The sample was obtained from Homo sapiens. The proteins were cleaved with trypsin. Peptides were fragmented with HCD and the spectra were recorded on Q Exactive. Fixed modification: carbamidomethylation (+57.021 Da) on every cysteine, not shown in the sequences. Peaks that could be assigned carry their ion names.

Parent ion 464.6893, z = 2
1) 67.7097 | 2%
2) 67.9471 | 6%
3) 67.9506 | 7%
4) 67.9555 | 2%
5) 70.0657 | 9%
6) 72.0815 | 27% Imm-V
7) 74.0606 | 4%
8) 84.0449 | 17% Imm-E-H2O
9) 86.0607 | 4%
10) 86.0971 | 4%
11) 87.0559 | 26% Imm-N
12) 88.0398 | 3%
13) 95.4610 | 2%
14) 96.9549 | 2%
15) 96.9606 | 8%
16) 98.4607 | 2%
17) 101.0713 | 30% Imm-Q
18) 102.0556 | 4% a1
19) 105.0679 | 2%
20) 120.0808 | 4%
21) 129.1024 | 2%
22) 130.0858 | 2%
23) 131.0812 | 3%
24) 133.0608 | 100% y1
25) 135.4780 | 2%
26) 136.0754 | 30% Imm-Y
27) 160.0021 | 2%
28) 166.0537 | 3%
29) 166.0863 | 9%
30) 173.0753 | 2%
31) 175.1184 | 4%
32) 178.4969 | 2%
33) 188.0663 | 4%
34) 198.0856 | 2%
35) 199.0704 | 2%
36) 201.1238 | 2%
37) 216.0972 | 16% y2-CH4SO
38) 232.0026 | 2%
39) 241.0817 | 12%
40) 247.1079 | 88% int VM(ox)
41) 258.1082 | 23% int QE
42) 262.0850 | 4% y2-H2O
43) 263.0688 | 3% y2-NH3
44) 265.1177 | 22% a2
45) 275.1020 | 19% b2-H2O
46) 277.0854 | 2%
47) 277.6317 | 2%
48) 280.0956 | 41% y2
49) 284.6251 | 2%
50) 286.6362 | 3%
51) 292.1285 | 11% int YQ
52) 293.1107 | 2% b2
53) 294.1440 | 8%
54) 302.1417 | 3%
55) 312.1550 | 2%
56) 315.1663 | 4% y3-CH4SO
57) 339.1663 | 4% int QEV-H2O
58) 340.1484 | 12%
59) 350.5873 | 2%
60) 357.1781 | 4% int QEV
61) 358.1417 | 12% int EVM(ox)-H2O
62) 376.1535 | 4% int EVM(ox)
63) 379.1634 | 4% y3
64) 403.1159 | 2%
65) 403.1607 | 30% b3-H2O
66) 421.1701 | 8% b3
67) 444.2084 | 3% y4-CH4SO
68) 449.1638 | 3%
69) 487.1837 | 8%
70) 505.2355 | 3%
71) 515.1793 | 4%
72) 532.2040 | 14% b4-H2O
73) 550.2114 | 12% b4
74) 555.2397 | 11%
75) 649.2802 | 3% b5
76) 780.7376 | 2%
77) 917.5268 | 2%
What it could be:
1. EYQEVM(ox)N | high
Mods: oxidation on M6; Monoisotopic mass: 927.3644 Da; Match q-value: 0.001